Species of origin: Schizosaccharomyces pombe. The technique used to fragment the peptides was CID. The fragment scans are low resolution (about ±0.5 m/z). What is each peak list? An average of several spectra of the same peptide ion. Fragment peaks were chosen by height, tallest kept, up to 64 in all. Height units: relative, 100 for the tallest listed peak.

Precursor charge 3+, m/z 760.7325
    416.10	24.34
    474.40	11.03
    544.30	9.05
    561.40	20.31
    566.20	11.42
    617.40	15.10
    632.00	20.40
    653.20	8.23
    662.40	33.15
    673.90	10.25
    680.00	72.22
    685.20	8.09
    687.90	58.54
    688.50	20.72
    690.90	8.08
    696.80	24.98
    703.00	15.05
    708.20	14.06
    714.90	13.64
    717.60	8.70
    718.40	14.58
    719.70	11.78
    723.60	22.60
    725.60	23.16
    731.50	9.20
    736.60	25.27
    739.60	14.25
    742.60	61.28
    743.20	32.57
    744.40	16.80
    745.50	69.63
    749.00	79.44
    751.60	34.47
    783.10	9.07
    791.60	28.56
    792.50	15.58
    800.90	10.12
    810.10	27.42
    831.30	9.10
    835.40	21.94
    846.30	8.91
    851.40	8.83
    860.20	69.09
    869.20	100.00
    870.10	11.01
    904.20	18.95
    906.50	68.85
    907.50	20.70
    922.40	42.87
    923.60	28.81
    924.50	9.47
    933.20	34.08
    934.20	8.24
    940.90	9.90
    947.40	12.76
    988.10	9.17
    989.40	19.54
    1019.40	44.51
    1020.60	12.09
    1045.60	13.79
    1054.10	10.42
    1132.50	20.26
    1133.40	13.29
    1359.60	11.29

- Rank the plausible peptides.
  SSQLKPGHSPEILDETSSVIR, probability 99%

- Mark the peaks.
  416.10 = b4; 474.40 = y4; 544.30 = b5; 561.40 = y5; 662.40 = y6; 680.00 = y12(2+); 687.90 = b13(2+); 703.00 = y19(3+) or b20(3+); 723.60 = y13(2+); 745.50 = b14(2+); 800.90 = b15-H2O(2+); 810.10 = b15(2+); 835.40 = b8; 851.40 = b16-H2O(2+); 869.20 = y16(2+); 904.20 = b17(2+); 906.50 = y8; 907.50 = y8 isotope; 922.40 = b9; 923.60 = b9 isotope; 933.20 = y17(2+); 947.40 = b18(2+); 988.10 = b19-H2O(2+); 989.40 = y18(2+); 1019.40 = y9 or b10; 1132.50 = y10; 1133.40 = y10 isotope

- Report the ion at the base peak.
  Assignment for m/z 869.20: y16(2+), i.e. the last 16 residues (PGHSPEILDETSSVIR), charge 2+.

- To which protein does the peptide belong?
  GTP-binding protein gtr2 (gtr2, O74544), residues 242 to 262.